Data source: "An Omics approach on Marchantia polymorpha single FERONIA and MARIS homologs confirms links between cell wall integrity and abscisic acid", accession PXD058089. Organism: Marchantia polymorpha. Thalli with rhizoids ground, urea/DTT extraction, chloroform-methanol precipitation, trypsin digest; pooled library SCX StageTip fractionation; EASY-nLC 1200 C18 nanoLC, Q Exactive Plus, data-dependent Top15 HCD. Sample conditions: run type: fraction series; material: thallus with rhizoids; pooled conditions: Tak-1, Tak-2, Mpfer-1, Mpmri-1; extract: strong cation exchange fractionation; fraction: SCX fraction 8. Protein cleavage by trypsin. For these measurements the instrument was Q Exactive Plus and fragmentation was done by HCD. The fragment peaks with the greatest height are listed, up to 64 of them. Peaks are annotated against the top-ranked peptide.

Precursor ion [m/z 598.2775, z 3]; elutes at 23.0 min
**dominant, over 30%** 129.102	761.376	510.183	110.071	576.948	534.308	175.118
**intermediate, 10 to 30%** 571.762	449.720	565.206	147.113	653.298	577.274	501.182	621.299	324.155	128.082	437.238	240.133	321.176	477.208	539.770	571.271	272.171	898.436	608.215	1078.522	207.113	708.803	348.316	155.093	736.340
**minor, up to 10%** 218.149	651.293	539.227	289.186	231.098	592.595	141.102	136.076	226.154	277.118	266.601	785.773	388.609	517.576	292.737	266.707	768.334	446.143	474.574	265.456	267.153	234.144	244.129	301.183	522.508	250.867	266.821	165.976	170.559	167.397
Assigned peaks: 175.118 = y1+, 761.376 = y7+, 898.436 = y8+, 449.720 = y8++, 571.762 = y10++, 653.298 = y11++, 768.334 = y13++, 651.293 = b5+, 1078.522 = y10-CH4SO+, 621.299 = y11-CH4SO++, 708.803 = y12-H2O++, 736.340 = y13-CH4SO++, 240.133 = b2-H2O+, 592.595 = p-NH3+++, 110.071 = Imm-H, 136.076 = Imm-Y
Best hit: KETEYPM(+15.99)HGETEAVR - 90%
Calculated monoisotopic mass: 1791.8098 Da; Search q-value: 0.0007